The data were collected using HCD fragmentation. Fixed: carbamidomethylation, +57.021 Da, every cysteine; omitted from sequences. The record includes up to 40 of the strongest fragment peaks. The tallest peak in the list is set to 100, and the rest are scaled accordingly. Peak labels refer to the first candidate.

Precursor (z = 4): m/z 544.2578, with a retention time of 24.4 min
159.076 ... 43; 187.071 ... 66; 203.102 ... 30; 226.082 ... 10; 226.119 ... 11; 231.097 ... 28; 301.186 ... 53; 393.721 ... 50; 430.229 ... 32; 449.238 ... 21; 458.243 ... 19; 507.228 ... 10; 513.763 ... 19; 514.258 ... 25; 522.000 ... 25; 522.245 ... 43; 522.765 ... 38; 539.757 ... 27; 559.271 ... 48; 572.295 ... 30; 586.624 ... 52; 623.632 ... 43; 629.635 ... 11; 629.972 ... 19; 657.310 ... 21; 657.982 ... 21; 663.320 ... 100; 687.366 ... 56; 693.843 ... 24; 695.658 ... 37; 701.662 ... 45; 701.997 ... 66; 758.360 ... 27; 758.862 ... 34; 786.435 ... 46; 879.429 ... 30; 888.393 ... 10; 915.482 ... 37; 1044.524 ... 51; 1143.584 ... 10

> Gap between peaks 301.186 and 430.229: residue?
The step is 129.043; glutamate (E) has residue mass 129.043 and matches it.

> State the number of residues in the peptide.
19 residues long.

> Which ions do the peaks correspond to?
301.186	y3 +GPK
430.229	y4 +E
559.271	y5 +E
687.366	y6 +K
786.435	y7 +V
393.721	y7^2+
915.482	y8 +E
458.243	y8^2+
1044.524	y9 +E
522.765	y9^2+
1143.584	y10 +V
572.295	y10^2+
693.843	y12^2+ +NE
758.360	y13^2+ +E
879.429	y15^2+ +NK
586.624	y15^3+
629.635	y16^3+ +E
663.320	y17^3+ +T
701.662	y18^3+ +D
187.071	b2 +AD
449.238	y8-H2O^2+
513.763	y9-H2O^2+
159.076	a2
539.757	parent-H2O^4+
203.102	TE-CO internal
231.097	TE internal
629.972	y16^3+ iso1
701.997	y18^3+ iso1
758.862	y13^2+ iso1

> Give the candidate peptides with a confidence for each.
1. ADTENKENEVEEVKEEGPK (confidence 0.99)

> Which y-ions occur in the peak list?
y3, y4, y5, y6, y7, y8, y9, y10, y12, y13, y15, y16, y17 and y18.

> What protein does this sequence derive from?
SERPINE1 mRNA-binding protein 1 (SERBP1, Q8NC51), residues 268 to 286.

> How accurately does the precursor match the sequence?
Calc. m/z 544.2578, error -0.1 ppm.

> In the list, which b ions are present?
b2.